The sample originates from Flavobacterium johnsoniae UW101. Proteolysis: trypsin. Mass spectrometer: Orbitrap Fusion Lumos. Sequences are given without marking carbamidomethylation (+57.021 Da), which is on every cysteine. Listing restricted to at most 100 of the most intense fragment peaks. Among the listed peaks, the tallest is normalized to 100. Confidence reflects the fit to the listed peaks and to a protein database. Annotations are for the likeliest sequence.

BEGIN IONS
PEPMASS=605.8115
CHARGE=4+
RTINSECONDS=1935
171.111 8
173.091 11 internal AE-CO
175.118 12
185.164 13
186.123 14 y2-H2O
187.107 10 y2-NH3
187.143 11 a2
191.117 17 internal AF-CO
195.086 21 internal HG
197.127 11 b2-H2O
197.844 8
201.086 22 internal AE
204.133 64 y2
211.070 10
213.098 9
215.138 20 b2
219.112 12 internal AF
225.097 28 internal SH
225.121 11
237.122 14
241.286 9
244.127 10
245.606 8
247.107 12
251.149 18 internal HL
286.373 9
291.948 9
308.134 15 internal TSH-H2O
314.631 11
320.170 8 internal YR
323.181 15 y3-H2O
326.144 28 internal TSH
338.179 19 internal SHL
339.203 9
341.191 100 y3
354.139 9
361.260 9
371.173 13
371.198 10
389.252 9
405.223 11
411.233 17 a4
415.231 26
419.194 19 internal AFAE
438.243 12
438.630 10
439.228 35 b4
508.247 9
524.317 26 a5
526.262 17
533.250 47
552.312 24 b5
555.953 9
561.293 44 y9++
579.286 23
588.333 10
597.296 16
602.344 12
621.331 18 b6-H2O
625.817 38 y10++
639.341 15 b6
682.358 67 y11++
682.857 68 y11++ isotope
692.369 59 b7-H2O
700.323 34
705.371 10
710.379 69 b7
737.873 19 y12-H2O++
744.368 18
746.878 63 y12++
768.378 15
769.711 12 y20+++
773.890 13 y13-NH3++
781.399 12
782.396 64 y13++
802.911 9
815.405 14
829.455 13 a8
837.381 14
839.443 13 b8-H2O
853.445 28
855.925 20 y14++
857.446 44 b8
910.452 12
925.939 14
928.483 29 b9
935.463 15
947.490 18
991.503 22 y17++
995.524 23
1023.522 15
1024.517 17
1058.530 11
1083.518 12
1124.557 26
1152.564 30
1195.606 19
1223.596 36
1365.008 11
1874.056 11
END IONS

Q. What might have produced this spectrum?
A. LTSHLSAFAELEYRNFTVHGK, 99%

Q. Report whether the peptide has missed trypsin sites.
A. 1 left uncut: after R14.

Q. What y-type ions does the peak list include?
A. y2, y3, y9, y10, y11, y12, y13, y14, y17 and y20.

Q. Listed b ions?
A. b2, b4, b5, b6, b7, b8 and b9.

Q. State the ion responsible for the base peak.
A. mz=341.191; ion=y3; description=the last 3 residues (HGK), charge 1+